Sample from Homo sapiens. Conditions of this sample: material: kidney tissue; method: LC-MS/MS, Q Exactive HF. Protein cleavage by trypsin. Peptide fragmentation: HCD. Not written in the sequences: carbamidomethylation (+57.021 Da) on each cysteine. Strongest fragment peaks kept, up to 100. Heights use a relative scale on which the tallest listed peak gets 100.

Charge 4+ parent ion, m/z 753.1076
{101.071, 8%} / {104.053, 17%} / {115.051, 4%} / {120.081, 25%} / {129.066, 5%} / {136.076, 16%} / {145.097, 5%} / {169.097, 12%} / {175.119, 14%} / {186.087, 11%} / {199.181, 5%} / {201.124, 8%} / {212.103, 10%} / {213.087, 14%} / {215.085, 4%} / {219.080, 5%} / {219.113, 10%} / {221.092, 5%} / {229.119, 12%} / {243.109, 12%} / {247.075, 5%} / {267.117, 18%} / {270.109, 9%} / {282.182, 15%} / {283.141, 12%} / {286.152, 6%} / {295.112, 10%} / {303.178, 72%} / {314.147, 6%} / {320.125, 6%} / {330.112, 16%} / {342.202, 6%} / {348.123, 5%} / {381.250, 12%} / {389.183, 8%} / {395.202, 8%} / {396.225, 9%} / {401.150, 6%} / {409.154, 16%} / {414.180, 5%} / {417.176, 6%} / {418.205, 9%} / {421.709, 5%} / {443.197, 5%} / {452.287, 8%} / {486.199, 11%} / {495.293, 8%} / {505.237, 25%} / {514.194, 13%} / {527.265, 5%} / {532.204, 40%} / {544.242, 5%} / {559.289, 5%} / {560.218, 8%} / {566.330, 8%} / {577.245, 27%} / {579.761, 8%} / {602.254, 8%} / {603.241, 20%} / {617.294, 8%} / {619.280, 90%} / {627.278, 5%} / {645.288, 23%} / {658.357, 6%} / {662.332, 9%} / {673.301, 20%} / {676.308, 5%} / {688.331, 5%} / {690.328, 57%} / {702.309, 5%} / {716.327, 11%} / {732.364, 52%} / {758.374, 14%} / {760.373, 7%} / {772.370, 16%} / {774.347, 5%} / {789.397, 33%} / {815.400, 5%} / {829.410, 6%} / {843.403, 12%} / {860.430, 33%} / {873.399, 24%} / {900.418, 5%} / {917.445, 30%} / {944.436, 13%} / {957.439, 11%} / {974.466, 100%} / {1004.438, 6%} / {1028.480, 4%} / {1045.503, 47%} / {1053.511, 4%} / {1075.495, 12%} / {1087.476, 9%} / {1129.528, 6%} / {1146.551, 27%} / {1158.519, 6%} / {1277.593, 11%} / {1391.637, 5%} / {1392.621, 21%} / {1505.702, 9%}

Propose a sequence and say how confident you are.
YMNPAIVAPDGFDIIDMTAGGQINSDQR
Reliability: very high
Other contenders: nothing close

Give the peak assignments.
Q immonium (101.071), M immonium (104.053), internal-GG (115.051), F immonium (120.081), internal-AG (129.066), Y immonium (136.076), internal-PA (169.097), y1 (175.119), internal-GQ (186.087), internal-DI-CO (201.124), internal-NP (212.103), internal-PD (213.087), internal-DM-CO (219.080), internal-DI (229.119), internal-GGQ (243.109), internal-DM (247.075), a2 (267.117), internal-PDG (270.109), internal-PAI (282.182), internal-NPA (283.141), y2-NH3 (286.152), b2 (295.112), y2 (303.178), internal-AGGQ (314.147), internal-DGF (320.125), internal-DMT-H2O (330.112), internal-DII (342.202), internal-DMT (348.123), internal-PAIV (381.250), internal-NPAI (396.225), b3 (409.154), internal-MNPA (414.180), internal-PDGF (417.176), y3 (418.205), y7-H2O^2 (421.709), internal-PAIVA (452.287), y4 (505.237), internal-PDGFD (532.204), b5-NH3 (560.218), b5 (577.245), y5-NH3 (602.254), y5 (619.280), internal-PDGFDI (645.288), a6 (662.332), b6-NH3 (673.301), b6 (690.328), y6 (732.364), b7-NH3 (772.370), b7 (789.397), b8-NH3 (843.403), b8 (860.430), y8-NH3 (900.418), y8 (917.445), y9-NH3 (957.439), y9 (974.466), y10-NH3 (1028.480), y10 (1045.503), y20^2 (1075.495), b11 (1129.528), y11 (1146.551), y12 (1277.593), b13 (1391.637), y13 (1392.621), y14 (1505.702)